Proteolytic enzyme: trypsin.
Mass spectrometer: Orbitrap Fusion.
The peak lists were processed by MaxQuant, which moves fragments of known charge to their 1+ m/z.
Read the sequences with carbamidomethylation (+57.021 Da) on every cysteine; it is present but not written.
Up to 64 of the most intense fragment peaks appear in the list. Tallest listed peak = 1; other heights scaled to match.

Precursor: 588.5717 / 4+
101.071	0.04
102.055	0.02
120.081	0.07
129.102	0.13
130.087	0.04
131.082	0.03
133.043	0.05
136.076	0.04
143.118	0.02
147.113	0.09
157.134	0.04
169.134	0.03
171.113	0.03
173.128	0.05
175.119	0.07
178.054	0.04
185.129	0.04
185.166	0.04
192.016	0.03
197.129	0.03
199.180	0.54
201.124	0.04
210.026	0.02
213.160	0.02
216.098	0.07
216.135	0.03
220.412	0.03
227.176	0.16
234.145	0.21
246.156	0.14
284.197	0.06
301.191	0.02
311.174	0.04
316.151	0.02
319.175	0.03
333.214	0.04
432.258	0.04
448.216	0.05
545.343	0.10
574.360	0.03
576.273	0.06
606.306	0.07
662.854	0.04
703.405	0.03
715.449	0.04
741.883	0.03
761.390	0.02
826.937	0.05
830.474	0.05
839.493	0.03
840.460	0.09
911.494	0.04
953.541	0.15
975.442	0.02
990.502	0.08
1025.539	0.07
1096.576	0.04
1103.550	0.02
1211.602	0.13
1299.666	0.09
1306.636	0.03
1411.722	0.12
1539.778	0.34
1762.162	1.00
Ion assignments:
Imm-Q: 101.071
Imm-E: 102.055
y1: 175.119
a2: 185.166
b2: 213.160
y4-17(2+): 216.098
y2: 246.156
y4: 448.216
y5: 576.273
b7: 839.493
b8: 953.541
y9: 975.442
y10: 1103.550
y12: 1299.666
Best match: VLIREDLNVPVKDGQVQSDAR
Assignment confidence: 90%
Modified residues: none
Chemical formula: C100H171N31O34
Precursor error: -1.2 ppm
Backbone bonds with an ion: 10 of 20
Neutral mass: 2350.258 Da
Residues the ladder does not order: V1-L2, I3-L7, P10-V11, D13-V16, S18-D19